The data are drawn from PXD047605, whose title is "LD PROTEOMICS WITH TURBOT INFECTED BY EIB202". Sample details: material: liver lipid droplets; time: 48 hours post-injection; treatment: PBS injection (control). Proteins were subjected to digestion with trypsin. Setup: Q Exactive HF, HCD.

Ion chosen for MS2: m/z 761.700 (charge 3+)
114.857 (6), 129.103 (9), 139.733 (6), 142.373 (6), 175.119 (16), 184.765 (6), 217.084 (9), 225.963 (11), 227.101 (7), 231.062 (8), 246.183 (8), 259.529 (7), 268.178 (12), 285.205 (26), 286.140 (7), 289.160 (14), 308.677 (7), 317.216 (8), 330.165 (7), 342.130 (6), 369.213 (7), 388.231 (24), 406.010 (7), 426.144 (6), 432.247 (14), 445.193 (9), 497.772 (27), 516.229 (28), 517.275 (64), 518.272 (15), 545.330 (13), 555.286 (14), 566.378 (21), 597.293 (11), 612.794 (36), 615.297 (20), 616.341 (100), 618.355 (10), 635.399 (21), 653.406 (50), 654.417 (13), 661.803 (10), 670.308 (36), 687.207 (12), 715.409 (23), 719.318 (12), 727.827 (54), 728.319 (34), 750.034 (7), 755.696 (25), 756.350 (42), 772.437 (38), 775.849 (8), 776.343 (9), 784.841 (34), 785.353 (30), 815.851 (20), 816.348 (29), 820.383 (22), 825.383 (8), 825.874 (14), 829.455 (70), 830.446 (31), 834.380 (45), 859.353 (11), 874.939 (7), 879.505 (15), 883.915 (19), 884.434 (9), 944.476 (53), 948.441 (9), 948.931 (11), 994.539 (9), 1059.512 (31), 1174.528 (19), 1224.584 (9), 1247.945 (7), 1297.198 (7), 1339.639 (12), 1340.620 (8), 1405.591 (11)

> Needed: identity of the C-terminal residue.
That is arginine (R).

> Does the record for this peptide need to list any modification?
None to report.

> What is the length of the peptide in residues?
It contains 21 residues.

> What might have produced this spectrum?
KRPALSPEDDDDDGGVVEVNR
Chance of being right: 99%
Alternatives: none close

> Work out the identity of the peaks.
mz,ion
616.341,y5+
829.455,y8+
517.275,y4+
727.827,b13++
944.476,y9+
653.406,b6+
834.380,b16++
772.437,y7+
612.794,b11++
670.308,b12++
784.841,b15++
1059.512,y10+
816.348,y15++ M+1
497.772,b9++
285.205,b2+
755.696,precursor-H2O+++
388.231,y3+
715.409,y6+
635.399,b6-H2O+
566.378,b5+
815.851,y15++
883.915,b17++
1174.528,y11+
175.119,y1+
879.505,b8+
825.874,b16-NH3++
555.286,b10++
289.160,y2+
687.207,int(PEDDDD)
719.318,b13-NH3++
268.178,b2-NH3+
1339.639,b12+
859.353,y16++
661.803,b12-NH3++
1224.584,b11+
776.343,b15-NH3++
994.539,b9+
948.441,b18++
825.383,b16-H2O++
775.849,b15-H2O++
231.062,int(DD)
308.677,y5++
227.101,int(PE)
369.213,int(PALS)
342.130,int(PED)